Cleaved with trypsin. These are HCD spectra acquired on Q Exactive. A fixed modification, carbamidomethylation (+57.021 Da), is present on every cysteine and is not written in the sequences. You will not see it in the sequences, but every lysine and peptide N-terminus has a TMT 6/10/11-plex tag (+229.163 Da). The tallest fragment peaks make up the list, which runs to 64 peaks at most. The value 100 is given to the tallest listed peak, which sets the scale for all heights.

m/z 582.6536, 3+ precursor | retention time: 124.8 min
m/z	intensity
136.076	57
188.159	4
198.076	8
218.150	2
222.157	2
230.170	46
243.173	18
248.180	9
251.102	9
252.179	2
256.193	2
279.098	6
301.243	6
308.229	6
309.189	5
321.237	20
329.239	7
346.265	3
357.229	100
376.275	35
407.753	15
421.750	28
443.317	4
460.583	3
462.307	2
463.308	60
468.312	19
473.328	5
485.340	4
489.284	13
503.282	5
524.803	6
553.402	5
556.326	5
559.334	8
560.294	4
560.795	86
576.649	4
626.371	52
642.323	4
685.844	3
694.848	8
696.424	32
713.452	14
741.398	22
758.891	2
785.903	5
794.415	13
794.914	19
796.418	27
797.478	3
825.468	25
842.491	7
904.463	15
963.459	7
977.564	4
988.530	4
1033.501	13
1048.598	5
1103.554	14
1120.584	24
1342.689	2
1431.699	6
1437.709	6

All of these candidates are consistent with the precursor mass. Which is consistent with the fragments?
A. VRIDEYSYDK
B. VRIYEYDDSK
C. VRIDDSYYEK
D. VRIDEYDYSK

Candidate D. b and y ions matched: 13 for A, 7 for B, 8 for C and 18 for D.

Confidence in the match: near certain
Peak annotations:
m/z 136.076: Y immonium
m/z 230.170: tag ion
m/z 243.173: b2++
m/z 251.102: int(YS)
m/z 279.098: int(YD)
m/z 301.243: a1+
m/z 329.239: b1+
m/z 357.229: b4++
m/z 376.275: y1+
m/z 421.750: b5++
m/z 463.308: y2+
m/z 468.312: b2-NH3+
m/z 485.340: b2+
m/z 503.282: b6++
m/z 560.795: b7++
m/z 576.649: p-H2O+++
m/z 626.371: y3+
m/z 642.323: b8++
m/z 685.844: b9++
m/z 696.424: b4-NH3+
m/z 713.452: b4+
m/z 741.398: y4+
m/z 825.468: b5-NH3+
m/z 842.491: b5+
m/z 904.463: y5+
m/z 988.530: b6-NH3+
m/z 1033.501: y6+
m/z 1103.554: b7-NH3+
m/z 1120.584: b7+